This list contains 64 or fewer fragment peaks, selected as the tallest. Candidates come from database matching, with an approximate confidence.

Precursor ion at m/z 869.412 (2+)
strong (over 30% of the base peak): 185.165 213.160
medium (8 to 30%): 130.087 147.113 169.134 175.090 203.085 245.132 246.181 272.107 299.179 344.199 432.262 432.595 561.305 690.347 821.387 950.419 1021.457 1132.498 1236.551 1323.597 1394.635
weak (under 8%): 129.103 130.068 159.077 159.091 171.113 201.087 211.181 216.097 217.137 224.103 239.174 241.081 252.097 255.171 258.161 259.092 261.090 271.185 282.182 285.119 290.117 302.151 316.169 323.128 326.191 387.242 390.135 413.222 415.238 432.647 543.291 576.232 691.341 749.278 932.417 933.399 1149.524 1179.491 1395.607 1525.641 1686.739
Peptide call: VLMASSQAEMEEWVK
ID confidence: confident
PTMs: none
Molecular formula: C75H120N18O25S2
Explained intensity: 82%
Bonds covered: 13 of 14
Species: Homo sapiens
Neutral mass: 1736.809 Da
Order not shown by the fragments: V1-L2
Peaks accounted for:
| m/z | ion |
|---|---|
| 147.11 | y_1 |
| 246.18 | y_2 |
| 432.26 | y_3 |
| 561.31 | y_4 |
| 690.35 | y_5 |
| 821.39 | y_6 |
| 950.42 | y_7 |
| 1021.46 | y_8 |
| 1149.52 | y_9 |
| 1236.55 | y_10 |
| 1323.60 | y_11 |
| 1394.64 | y_12 |
| 213.16 | b_2 |
| 344.20 | b_3 |
| 415.24 | b_4 |
| 129.10 | y_1-H2O |
| 130.09 | y_1-NH3 |
| 543.29 | y_4-H2O |
| 932.42 | y_7-H2O |
| 933.40 | y_7-NH3 |
| 1132.50 | y_9-NH3 |
| 326.19 | b_3-H2O |
| 185.17 | a_2 |
| 387.24 | a_4 |
| 159.08 | internal AS |
| 175.09 | internal MA-CO |
| 201.09 | internal AE |
| 203.09 | internal MA |
| 216.10 | internal SQ |
| 217.14 | internal LM-CO |
| 241.08 | internal EE-H2O |
| 245.13 | internal LM |
| 259.09 | internal EE |
| 261.09 | internal EM |
| 272.11 | internal MAS-H2O |
| 290.12 | internal MAS |
| 316.17 | internal LMA |
| 390.14 | internal EME |
| 159.09 | immonium W |

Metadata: Material from Homo sapiens was analysed. Fragmentation was carried out by HCD.